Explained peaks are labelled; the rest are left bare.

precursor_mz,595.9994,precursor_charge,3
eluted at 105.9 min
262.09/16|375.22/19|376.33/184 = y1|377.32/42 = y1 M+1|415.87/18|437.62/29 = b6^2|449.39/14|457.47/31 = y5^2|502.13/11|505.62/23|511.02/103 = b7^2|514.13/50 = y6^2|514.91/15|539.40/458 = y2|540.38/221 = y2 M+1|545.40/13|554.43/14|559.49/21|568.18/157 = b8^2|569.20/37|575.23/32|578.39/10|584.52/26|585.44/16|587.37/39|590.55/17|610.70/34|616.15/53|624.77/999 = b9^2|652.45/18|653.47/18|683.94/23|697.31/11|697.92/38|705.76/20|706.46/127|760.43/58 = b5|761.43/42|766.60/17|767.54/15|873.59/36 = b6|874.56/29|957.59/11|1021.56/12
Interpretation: (+229.16)-SQDTVLM(+15.99)NLYK(+229.16)
Match confidence: 0.99
Mass error: +0.9 ppm
Explained intensity: 75%
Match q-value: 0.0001
Source protein: Pre-rRNA-processing protein TSR1 homolog (TSR1, Q2NL82)
Stretches of unproven order: S1-V5

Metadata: The sample is from Homo sapiens. Experimental condition: run type: fraction series; strain: Jurkat; material: cells; health: T-cell acute lymphoblastic leukemia cell line; time: 4 hours; tmt channels: vehicle (DMSO) x3, ALV1 1 µM, ALV2 1 µM; fraction: 11. Digestion was done with trypsin. Recorded with CID fragmentation (instrument: Orbitrap Fusion Lumos). MS2 resolution: low (0.5 m/z tolerance).